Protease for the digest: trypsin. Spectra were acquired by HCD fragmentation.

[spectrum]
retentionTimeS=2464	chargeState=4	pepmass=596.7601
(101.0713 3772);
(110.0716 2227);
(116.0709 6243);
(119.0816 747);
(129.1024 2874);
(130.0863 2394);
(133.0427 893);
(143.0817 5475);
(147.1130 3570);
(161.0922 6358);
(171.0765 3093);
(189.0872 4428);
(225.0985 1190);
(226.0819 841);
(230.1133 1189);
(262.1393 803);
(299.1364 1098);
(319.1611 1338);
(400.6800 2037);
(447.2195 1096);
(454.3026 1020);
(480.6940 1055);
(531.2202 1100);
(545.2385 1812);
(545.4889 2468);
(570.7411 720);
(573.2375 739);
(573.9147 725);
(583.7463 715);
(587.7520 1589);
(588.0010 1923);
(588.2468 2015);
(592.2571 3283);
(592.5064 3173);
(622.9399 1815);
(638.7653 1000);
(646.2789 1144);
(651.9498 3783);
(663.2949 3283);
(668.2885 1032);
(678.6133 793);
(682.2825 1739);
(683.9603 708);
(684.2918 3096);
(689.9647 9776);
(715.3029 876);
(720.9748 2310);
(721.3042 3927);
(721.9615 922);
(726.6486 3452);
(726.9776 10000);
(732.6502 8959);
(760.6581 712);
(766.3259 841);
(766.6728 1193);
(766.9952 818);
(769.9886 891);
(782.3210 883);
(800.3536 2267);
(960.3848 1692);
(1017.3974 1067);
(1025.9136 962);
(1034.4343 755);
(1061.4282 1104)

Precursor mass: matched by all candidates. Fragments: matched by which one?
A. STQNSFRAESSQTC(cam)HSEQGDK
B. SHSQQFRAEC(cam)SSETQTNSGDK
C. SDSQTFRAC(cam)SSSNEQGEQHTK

A. Matched b and y ions per candidate: 22 for A, 6 for B and 3 for C.

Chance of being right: 99%
Marked peaks:
147.1130 → y1
262.1393 → y2
319.1611 → y3
447.2195 → y4
663.2949 → y6
800.3536 → y7
400.6800 → y7++
960.3848 → y8
480.6940 → y8++
1061.4282 → y9
531.2202 → y9++
638.7653 → y11++
682.2825 → y12++
782.3210 → y14++
573.9147 → y15+++
622.9399 → y16+++
651.9498 → y17+++
1034.4343 → y18++
689.9647 → y18+++
732.6502 → y19+++
766.3259 → y20+++
189.0872 → b2
129.1024 → y1-H2O
130.0863 → y1-NH3
171.0765 → b2-H2O
299.1364 → b3-H2O
161.0922 → a2
592.2571 → p-H2O++++
592.5064 → p-NH3++++
225.0985 → internal HS
230.1133 → internal TQ
101.0713 → imm. Q
110.0716 → imm. H
133.0427 → imm. C(cam)